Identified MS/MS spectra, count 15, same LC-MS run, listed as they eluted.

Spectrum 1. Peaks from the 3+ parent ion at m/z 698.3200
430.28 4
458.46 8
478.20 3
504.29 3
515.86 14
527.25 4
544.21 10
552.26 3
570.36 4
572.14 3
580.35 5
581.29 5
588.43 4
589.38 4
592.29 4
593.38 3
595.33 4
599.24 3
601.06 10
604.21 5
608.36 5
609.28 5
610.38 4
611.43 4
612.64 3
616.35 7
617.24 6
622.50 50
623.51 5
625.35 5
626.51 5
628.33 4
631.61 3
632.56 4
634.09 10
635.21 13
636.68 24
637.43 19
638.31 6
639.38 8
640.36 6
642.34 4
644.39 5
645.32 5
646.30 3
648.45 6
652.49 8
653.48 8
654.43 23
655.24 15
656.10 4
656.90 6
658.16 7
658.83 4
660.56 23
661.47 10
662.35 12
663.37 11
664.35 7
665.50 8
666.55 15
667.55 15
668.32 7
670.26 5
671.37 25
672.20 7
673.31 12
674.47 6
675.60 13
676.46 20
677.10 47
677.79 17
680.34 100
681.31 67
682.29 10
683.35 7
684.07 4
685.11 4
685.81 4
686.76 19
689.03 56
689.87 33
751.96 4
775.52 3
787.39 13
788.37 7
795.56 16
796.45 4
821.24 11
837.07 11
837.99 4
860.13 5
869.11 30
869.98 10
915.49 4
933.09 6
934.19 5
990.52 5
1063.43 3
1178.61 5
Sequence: IDKM[Oxidation]SDDIEDKNENSPAR (high, 99%)
Cleavages seen: 10 of 17
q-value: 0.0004
Protein match: Selenocysteine-specific elongation factor (selB, Q182I0)
Peak labels: {"y4": 430.28, "y8^2": 458.46, "b4": 504.29, "y9^2": 515.86, "y5": 544.21, "y16^3": 622.50, "y11^2": 636.68, "y6": 673.31, "y6 isotope": 674.47, "y7": 787.39, "y7 isotope": 788.37, "y14^2": 795.56, "b7": 821.24, "y15^2": 869.11, "b9": 1063.43, "b10": 1178.61}

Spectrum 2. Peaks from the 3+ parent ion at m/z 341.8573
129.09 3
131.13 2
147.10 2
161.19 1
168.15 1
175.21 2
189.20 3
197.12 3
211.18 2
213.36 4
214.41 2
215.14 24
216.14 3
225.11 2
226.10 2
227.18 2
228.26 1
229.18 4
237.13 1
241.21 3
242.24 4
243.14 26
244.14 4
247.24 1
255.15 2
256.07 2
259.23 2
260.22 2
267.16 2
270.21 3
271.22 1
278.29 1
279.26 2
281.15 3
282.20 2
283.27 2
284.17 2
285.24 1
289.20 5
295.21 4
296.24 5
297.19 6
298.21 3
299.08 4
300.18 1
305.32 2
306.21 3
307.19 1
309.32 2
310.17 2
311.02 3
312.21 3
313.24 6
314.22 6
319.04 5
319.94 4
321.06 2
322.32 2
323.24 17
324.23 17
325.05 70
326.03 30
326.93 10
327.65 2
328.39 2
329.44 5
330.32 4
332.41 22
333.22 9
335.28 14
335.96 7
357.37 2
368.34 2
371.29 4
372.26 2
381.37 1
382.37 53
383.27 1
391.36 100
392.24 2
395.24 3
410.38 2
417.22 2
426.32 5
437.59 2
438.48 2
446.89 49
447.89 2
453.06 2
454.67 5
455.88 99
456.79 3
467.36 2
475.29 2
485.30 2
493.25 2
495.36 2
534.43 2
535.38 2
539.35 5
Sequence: LEEILHNR (high, 99%)
Cleavages seen: 6 of 7
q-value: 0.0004
Protein match: Class III stress response-related ATPase, AAA+ superfamily (clpC, Q18CA9)
Peak labels: {"y1": 175.21, "a2": 215.14, "b2 or b4^2": 243.14, "y2": 289.20, "y6^2": 391.36, "y3": 426.32, "y7^2": 455.88, "y4": 539.35}

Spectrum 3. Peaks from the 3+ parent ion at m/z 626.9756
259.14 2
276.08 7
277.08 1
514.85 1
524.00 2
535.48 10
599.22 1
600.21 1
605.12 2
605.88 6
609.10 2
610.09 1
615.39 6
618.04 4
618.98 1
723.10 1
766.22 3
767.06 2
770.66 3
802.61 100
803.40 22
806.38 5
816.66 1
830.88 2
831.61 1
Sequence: FQPVM[Oxidation]VDEPTKEDSIK (fairly high, 90%)
Cleavages seen: 1 of 15
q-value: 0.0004
Protein match: Class III stress response-related ATPase, AAA+ superfamily (clpC, Q18CA9)
Peak labels: {"b2-NH3": 259.14, "b2": 276.08, "y14^3": 535.48, "y14^2": 802.61}

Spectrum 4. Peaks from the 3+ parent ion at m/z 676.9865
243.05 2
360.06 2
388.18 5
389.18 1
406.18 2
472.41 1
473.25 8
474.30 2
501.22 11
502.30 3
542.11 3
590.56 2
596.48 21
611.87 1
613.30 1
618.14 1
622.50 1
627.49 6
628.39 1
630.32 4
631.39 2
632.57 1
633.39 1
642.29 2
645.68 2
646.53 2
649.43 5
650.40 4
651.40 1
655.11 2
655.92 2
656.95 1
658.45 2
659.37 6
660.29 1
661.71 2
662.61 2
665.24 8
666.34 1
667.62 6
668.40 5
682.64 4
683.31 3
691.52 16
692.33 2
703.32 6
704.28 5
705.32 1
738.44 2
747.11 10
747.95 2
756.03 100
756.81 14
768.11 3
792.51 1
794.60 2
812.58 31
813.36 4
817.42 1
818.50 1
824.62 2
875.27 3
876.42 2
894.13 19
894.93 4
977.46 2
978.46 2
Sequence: ELYIEQDDFM[Oxidation]EEPVKK (fairly high, 90%)
Cleavages seen: 5 of 15
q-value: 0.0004
Protein match: Glutamine--tRNA ligase (glnS, Q188C8)
Peak labels: {"b3-H2O": 388.18, "b3-H2O isotope": 389.18, "b4-H2O": 501.22, "b4-H2O isotope": 502.30, "y14^3": 596.48, "y10^2": 627.49, "b5-H2O": 630.32, "y11^2": 691.52, "y12-H2O^2": 747.11, "y12^2": 756.03, "y13^2": 812.58, "y14^2": 894.13}

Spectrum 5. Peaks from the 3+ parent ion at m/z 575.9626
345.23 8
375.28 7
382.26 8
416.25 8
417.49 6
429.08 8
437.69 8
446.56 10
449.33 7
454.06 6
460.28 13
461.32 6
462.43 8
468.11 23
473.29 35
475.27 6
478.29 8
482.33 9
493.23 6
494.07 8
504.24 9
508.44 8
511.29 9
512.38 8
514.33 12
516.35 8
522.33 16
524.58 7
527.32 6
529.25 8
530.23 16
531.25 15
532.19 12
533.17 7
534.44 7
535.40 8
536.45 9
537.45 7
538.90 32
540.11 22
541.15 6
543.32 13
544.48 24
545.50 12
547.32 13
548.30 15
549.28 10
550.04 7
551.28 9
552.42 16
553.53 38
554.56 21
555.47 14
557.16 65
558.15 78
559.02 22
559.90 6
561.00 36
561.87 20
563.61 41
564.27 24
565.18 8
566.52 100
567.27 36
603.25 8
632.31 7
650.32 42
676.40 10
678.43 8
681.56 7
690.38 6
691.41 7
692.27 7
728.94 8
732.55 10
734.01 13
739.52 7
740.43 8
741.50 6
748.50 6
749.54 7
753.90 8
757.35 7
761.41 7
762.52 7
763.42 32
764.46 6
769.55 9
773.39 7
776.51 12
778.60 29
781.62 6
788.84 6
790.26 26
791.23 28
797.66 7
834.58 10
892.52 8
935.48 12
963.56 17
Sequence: VAGTEYGITAIQM[Oxidation]DIK (high, 99%)
Cleavages seen: 10 of 15
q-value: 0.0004
Protein match: Polyribonucleotide nucleotidyltransferase (pnp, Q18BI4)
Peak labels: {"y3": 375.28, "b10-H2O^2": 473.29, "b10^2": 482.33, "y4-H2O": 504.24, "y4": 522.33, "b11^2": 538.90, "y10^2": 553.53, "b6-H2O or b12^2": 603.25, "y5": 650.32, "b13^2": 676.40, "b7": 678.43, "b14^2": 734.01, "y6": 763.42, "y6 isotope": 764.46, "y14^2": 778.60, "y7": 834.58, "b9": 892.52, "y8": 935.48, "b10": 963.56}

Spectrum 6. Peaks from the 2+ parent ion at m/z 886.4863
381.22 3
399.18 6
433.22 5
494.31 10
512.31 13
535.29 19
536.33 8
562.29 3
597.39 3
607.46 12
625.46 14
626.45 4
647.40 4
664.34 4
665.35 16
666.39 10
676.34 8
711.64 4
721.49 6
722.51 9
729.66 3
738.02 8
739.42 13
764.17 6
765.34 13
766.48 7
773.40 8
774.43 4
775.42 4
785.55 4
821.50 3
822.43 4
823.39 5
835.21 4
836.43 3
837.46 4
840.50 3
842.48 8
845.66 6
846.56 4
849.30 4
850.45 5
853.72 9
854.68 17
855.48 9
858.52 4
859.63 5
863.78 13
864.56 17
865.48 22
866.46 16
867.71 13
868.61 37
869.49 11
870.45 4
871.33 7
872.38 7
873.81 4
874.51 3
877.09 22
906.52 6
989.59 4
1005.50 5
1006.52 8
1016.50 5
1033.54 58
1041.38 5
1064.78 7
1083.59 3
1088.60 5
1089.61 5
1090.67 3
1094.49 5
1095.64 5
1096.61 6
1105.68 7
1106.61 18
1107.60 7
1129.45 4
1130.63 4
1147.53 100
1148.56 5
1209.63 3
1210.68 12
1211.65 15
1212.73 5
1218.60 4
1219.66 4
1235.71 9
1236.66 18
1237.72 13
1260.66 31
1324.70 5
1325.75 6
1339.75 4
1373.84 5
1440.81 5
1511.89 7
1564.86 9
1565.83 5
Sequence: IIATLINPIM[Oxidation]NETANK (high, 99%)
Cleavages seen: 12 of 15
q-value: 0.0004
Protein match: Methionine--tRNA ligase (metG, Q181D9)
Peak labels: {"b4-H2O": 381.22, "b4": 399.18, "y4": 433.22, "b5-H2O": 494.31, "b5": 512.31, "y5": 562.29, "a6": 597.39, "b6-H2O": 607.46, "b6": 625.46, "b6 isotope": 626.45, "y6": 676.34, "b7-H2O": 721.49, "b7-NH3": 722.51, "y13^2": 738.02, "b7": 739.42, "y14^2": 773.40, "y7": 823.39, "y9-NH3": 1016.50, "y9": 1033.54, "b10": 1096.61, "y10-H2O": 1129.45, "y10": 1147.53, "y10 isotope": 1148.56, "b11": 1210.68, "y11": 1260.66, "b12": 1339.75, "y12": 1373.84, "b13": 1440.81, "b14": 1511.89}

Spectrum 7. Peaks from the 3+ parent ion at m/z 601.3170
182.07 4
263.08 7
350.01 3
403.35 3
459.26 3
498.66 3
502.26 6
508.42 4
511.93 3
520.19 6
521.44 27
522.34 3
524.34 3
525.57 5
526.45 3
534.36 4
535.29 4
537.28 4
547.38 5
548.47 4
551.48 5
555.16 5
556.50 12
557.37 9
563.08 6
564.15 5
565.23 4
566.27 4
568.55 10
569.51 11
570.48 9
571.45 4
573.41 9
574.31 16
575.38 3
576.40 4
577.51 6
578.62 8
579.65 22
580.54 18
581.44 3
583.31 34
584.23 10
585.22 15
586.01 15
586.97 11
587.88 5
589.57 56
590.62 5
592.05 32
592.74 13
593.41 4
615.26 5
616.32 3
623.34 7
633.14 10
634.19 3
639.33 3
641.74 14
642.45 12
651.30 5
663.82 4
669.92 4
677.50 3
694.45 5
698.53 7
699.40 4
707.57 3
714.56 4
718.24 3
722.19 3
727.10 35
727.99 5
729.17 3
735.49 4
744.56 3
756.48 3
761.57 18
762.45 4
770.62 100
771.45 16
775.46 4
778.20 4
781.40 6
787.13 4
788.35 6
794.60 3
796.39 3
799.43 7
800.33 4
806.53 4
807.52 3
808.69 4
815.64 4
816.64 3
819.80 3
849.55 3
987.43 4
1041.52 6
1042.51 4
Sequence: DM[Oxidation]SGLLKPYSAYTLVK (high, 99%)
Cleavages seen: 8 of 15
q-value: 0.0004
Protein match: Pyruvate carboxylase (pycA, Q18CA4)
Peak labels: {"b2": 263.08, "b3": 350.01, "b5": 520.19, "y9^2": 521.44, "y10^2": 585.22, "y5": 623.34, "b6 or y11-H2O^2": 633.14, "y11^2": 641.74, "y6": 694.45, "y13^2": 727.10, "b7 or y14-H2O^2": 761.57, "y14^2": 770.62, "y7": 781.40, "y9": 1041.52, "y9 isotope": 1042.51}

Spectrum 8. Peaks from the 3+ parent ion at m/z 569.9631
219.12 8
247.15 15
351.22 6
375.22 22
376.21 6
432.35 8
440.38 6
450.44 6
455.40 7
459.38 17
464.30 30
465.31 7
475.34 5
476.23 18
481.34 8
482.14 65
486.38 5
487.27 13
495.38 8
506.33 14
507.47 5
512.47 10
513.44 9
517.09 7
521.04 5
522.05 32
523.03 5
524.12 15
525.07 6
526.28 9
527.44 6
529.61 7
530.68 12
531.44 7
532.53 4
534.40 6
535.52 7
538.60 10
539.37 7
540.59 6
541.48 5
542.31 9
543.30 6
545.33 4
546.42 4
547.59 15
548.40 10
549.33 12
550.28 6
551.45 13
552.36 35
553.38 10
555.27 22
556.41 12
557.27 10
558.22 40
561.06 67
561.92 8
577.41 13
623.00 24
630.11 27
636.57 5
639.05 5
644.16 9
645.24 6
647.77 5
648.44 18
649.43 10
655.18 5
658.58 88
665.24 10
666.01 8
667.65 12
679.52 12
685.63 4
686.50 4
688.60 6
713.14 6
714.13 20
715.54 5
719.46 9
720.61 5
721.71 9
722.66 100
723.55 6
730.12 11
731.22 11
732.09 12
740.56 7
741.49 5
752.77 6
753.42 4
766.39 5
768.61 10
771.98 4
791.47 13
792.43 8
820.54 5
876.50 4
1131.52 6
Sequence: FVQGPDFPTAAIIM[Oxidation]GK (high, 99%)
Cleavages seen: 10 of 15
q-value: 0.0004
Protein match: DNA gyrase subunit A (gyrA, Q18C90)
Peak labels: {"a2": 219.12, "b2": 247.15, "y3": 351.22, "b3": 375.22, "b3 isotope": 376.21, "b4": 432.35, "y9^2": 459.38, "y4": 464.30, "y4 isotope": 465.31, "b9^2": 495.38, "b10-H2O^2": 522.05, "y5": 577.41, "b12^2": 623.00, "y12^2": 639.05, "y6": 648.44, "y13-H2O^2": 658.58, "y13^2": 667.65, "b13^2": 679.52, "y7": 719.46, "y7 isotope": 720.61, "y14-H2O^2": 722.66, "b7": 791.47, "b7 isotope": 792.43, "y8": 820.54, "b11": 1131.52}

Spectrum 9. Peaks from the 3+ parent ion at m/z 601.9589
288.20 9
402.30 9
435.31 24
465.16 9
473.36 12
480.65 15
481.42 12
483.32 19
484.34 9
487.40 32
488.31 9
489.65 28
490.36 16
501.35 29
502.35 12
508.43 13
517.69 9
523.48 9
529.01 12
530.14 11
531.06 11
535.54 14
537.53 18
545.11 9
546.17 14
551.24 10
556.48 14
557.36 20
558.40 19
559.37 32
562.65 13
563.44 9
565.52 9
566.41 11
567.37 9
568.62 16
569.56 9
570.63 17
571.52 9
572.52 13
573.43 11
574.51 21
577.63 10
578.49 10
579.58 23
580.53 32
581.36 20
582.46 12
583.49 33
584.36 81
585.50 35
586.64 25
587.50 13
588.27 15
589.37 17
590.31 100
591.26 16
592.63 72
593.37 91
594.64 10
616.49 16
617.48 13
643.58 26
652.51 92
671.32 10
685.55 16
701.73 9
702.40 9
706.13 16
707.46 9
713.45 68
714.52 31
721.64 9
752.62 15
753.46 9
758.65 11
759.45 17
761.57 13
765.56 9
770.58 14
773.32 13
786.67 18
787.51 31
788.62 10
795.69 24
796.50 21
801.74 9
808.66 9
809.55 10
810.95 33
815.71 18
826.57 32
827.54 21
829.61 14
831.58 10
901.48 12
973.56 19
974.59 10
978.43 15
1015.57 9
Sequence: VNSTVDSQM[Oxidation]LDYFLR (high, 99%)
Cleavages seen: 10 of 14
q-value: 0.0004
Protein match: Glutamine--tRNA ligase (glnS, Q188C8)
Peak labels: {"y2": 288.20, "b4": 402.30, "y3": 435.31, "y7^2": 487.40, "b5": 501.35, "b5 isotope": 502.35, "y4-H2O": 580.53, "b6": 616.49, "y10^2": 652.51, "b12^2": 685.55, "y5": 713.45, "y5 isotope": 714.52, "y12^2": 752.62, "b14^2": 815.71, "y6": 826.57, "y6 isotope": 827.54, "b8": 831.58, "y7": 973.56, "y7 isotope": 974.59, "b9": 978.43}

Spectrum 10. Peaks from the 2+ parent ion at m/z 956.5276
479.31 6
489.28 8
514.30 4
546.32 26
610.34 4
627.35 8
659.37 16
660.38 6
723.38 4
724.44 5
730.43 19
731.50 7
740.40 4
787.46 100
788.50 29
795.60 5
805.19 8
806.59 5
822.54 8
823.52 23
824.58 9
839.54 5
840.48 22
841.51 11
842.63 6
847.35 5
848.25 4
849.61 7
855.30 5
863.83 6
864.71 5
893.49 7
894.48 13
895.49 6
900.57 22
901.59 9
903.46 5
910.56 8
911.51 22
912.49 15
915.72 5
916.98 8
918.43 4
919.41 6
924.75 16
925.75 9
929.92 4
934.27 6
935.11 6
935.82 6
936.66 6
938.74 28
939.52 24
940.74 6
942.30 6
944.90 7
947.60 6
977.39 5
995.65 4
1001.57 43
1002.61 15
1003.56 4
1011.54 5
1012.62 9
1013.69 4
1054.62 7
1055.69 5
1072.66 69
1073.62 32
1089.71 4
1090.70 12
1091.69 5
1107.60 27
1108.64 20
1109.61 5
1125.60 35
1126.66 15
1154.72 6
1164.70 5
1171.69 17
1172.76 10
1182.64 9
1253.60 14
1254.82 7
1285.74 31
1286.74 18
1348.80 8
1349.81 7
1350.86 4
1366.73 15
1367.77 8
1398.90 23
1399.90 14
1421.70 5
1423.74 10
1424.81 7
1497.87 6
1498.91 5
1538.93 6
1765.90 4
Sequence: GQTQVLNVATLGALGDVQK (high, 99%)
Cleavages seen: 14 of 18
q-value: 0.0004
Protein match: Polyribonucleotide nucleotidyltransferase (pnp, Q18BI4)
Peak labels: {"y4": 489.28, "b5": 514.30, "y5": 546.32, "b6-NH3": 610.34, "b6": 627.35, "y6": 659.37, "y6 isotope": 660.38, "b7-H2O": 723.38, "b7-NH3": 724.44, "y7": 730.43, "y7 isotope": 731.50, "y8": 787.46, "y8 isotope": 788.50, "b8-H2O": 822.54, "b8-NH3": 823.52, "b8-NH3 isotope": 824.58, "b8": 840.48, "b8 isotope": 841.51, "b9-H2O": 893.49, "b9-NH3": 894.48, "b9-NH3 isotope": 895.49, "y9": 900.57, "y9 isotope": 901.59, "b9": 911.51, "b9 isotope": 912.49, "p-H2O^2": 947.60, "y10": 1001.57, "y10 isotope": 1002.61, "b10": 1012.62, "b10 isotope": 1013.69, "y11-H2O": 1054.62, "y11": 1072.66, "y11 isotope": 1073.62, "b11-H2O": 1107.60, "b11": 1125.60, "b11 isotope": 1126.66, "b12-H2O": 1164.70, "y12": 1171.69, "y12 isotope": 1172.76, "b12": 1182.64, "b13": 1253.60, "y13": 1285.74, "y13 isotope": 1286.74, "b14-H2O": 1348.80, "b14": 1366.73, "b14 isotope": 1367.77, "y14": 1398.90, "y14 isotope": 1399.90, "b15": 1423.74, "b15 isotope": 1424.81, "y15": 1497.87, "y15 isotope": 1498.91, "b16": 1538.93, "b18": 1765.90}

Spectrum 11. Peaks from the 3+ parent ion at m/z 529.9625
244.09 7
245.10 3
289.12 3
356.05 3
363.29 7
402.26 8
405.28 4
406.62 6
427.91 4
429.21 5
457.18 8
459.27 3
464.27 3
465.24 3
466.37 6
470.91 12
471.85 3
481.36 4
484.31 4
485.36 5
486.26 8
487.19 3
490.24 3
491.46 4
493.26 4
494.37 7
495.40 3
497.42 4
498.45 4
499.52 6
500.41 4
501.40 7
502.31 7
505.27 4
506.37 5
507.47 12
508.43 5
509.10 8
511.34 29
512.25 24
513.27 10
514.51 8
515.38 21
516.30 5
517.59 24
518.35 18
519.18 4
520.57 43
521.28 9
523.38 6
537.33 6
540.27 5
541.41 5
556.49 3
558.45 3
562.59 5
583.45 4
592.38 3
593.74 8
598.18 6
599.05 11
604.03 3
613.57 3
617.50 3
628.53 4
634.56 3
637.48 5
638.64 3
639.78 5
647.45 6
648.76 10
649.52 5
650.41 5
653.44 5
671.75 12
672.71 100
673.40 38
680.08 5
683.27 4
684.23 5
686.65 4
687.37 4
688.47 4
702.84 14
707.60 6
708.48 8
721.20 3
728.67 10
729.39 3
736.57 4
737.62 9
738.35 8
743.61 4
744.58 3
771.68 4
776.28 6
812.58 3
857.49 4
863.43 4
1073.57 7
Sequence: AGYIEIESPIILNR (fairly high, 90%)
Cleavages seen: 9 of 13
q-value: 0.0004
Protein match: Threonine--tRNA ligase (thrS, Q189B8)
Peak labels: {"y2": 289.12, "y3": 402.26, "b4": 405.28, "y4": 515.38, "y5": 628.53, "b6": 647.45, "y11^2": 648.76, "y6-NH3": 708.48, "b7": 776.28, "y7": 812.58, "b8": 863.43, "b10": 1073.57}

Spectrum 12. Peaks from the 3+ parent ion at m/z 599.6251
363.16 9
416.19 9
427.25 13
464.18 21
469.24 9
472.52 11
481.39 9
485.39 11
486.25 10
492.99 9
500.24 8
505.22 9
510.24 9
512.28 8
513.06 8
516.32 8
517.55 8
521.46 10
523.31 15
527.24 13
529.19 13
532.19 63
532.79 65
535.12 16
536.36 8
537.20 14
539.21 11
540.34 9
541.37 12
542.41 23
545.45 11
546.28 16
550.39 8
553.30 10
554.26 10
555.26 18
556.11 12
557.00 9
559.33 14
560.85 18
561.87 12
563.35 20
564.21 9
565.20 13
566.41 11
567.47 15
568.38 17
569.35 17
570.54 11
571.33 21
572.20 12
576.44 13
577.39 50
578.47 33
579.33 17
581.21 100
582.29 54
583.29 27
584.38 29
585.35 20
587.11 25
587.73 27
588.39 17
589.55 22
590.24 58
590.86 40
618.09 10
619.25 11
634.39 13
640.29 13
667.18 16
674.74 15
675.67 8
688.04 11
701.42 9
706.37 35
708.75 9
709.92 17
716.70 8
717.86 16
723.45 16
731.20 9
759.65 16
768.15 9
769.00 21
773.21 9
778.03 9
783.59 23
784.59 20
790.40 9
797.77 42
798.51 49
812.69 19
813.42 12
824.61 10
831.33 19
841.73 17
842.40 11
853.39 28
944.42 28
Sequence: FIDENPDLFEITESK (high, 99%)
Cleavages seen: 10 of 14
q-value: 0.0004
Protein match: Pyruvate carboxylase (pycA, Q18CA4)
Peak labels: {"y3": 363.16, "b7^2": 416.19, "y7^2": 427.25, "y4": 464.18, "b4": 505.22, "y9^2": 541.37, "b9^2": 546.28, "y5": 577.39, "y10^2": 590.24, "b5": 619.25, "y6": 706.37, "b12^2": 717.86, "y13^2": 769.00, "b7": 831.33, "y7": 853.39, "b8": 944.42}

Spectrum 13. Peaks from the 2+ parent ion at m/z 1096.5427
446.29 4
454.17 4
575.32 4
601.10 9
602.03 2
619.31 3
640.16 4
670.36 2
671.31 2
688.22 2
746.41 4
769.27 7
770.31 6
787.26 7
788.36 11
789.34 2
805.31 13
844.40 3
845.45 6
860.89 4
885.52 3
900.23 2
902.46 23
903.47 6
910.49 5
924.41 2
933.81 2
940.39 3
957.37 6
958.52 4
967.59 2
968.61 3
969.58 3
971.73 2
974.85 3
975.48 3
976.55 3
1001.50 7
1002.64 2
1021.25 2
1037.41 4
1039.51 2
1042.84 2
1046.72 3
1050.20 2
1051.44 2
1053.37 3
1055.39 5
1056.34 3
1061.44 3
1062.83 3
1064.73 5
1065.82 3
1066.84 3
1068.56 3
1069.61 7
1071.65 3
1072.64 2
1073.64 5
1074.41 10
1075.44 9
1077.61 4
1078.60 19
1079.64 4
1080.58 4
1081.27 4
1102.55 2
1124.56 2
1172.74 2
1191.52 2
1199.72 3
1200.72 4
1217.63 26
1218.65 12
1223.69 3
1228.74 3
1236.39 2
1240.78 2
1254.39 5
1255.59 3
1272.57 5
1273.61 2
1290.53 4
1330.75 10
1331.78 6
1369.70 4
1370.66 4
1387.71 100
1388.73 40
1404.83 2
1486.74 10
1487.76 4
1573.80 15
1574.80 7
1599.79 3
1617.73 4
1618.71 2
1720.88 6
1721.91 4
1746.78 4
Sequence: ENEVM[Oxidation]SVGLDTVNNVESLVK (high, 99%)
Cleavages seen: 11 of 19
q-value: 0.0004
Peak labels: {"y4": 446.29, "b4-H2O": 454.17, "y5": 575.32, "b5-H2O": 601.10, "b5-H2O isotope": 602.03, "b5": 619.31, "b6-H2O": 688.22, "b7-H2O": 787.26, "y7 or b7-NH3": 788.36, "b7": 805.31, "b8-H2O": 844.40, "y8-NH3": 885.52, "y8": 902.46, "y8 isotope": 903.47, "b9-H2O": 957.37, "b9": 975.48, "y9": 1001.50, "y9 isotope": 1002.64, "y10": 1102.55, "b11": 1191.52, "y11": 1217.63, "y11 isotope": 1218.65, "b12-H2O": 1272.57, "b12": 1290.53, "y12": 1330.75, "y12 isotope": 1331.78, "y13-H2O": 1369.70, "y13-NH3": 1370.66, "y13": 1387.71, "y13 isotope": 1388.73, "y14": 1486.74, "y14 isotope": 1487.76, "y15": 1573.80, "y15 isotope": 1574.80, "b15-H2O": 1599.79, "b15": 1617.73, "b15 isotope": 1618.71, "y16": 1720.88, "y16 isotope": 1721.91, "b16": 1746.78}

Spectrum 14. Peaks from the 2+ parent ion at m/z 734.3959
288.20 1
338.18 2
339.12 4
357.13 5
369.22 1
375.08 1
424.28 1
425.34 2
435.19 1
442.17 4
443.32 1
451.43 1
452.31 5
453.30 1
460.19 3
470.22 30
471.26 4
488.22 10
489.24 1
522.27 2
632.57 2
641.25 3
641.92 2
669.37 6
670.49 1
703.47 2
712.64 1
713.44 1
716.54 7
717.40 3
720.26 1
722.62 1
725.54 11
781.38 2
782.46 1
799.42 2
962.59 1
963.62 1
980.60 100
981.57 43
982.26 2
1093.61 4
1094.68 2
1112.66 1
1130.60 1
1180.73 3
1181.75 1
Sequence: DATSIPTIFALYR (high, 99%)
Cleavages seen: 7 of 12
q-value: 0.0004
Protein match: Oxidative stress glutamate synthase (CD630_08280, Q18A21)
Peak labels: {"y2": 338.18, "b4-H2O": 357.13, "y7^2": 442.17, "a5": 460.19, "b5-H2O": 470.22, "b5-H2O isotope": 471.26, "b5": 488.22, "b5 isotope": 489.24, "y11^2": 641.25, "y5": 669.37, "y5 isotope": 670.49, "p-H2O^2": 725.54, "b8-H2O": 781.38, "b8": 799.42, "y8": 980.60, "y8 isotope": 981.57, "y9": 1093.61, "y9 isotope": 1094.68, "y10": 1180.73, "y10 isotope": 1181.75}

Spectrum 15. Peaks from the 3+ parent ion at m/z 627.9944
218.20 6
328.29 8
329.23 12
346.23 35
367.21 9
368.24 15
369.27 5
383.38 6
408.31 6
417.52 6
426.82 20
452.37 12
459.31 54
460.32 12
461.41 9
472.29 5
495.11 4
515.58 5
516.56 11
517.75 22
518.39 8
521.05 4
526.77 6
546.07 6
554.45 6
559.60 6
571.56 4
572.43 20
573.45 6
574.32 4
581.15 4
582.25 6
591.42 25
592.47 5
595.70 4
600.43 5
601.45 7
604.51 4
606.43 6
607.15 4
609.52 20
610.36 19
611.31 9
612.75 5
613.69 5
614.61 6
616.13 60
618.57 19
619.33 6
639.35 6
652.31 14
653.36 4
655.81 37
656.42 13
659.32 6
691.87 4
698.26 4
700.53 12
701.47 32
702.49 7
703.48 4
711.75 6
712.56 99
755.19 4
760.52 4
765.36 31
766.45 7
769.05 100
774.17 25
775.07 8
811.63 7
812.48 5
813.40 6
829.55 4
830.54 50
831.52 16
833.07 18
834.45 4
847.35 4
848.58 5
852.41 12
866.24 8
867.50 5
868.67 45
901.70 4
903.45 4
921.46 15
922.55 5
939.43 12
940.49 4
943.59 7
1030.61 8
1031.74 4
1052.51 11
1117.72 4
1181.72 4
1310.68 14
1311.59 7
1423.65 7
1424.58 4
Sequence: IM[Oxidation]FPM[Oxidation]ISSLEELLQAK (high, 99%)
Cleavages seen: 13 of 15
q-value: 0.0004
Protein match: Phosphoenolpyruvate-protein phosphotransferase (ptsI, Q183J1)
Peak labels: {"y2": 218.20, "y3-NH3": 329.23, "y3": 346.23, "b3": 408.31, "b7^2": 426.82, "y4": 459.31, "y4 isotope": 460.32, "y8^2": 472.29, "b9-H2O^2": 517.75, "b9^2": 526.77, "y5": 572.43, "y5 isotope": 573.45, "b10^2": 591.42, "y11^2": 616.13, "b5": 652.31, "b5 isotope": 653.36, "b11^2": 655.81, "y6": 701.47, "y6 isotope": 702.49, "b12^2": 712.56, "b6": 765.36, "b6 isotope": 766.45, "b13^2": 769.05, "y14^2": 811.63, "y7": 830.54, "y7 isotope": 831.52, "b14^2": 833.07, "b7-H2O": 834.45, "b7": 852.41, "b15^2": 868.67, "b8-H2O": 921.46, "b8-H2O isotope": 922.55, "b8": 939.43, "b8 isotope": 940.49, "y8": 943.59, "y9": 1030.61, "y9 isotope": 1031.74, "b9": 1052.51, "y10": 1117.72, "b10": 1181.72, "b11": 1310.68, "b11 isotope": 1311.59, "b12": 1423.65, "b12 isotope": 1424.58}

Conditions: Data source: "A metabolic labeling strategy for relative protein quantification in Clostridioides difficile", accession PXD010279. The sample comes from Clostridioides difficile 630. Conditions of this sample: strain: 630Δerm; material: cells; extract: cytosolic protein fraction; medium: brain heart infusion (BHI) complex medium; time: early stationary phase; internal standard: 15N-labelled cells grown on 15N-CDCM. Proteolysis was carried out with trypsin. Acquired on LTQ Orbitrap Velos with CID. Fragment masses are of low resolution, good to about 0.5 m/z.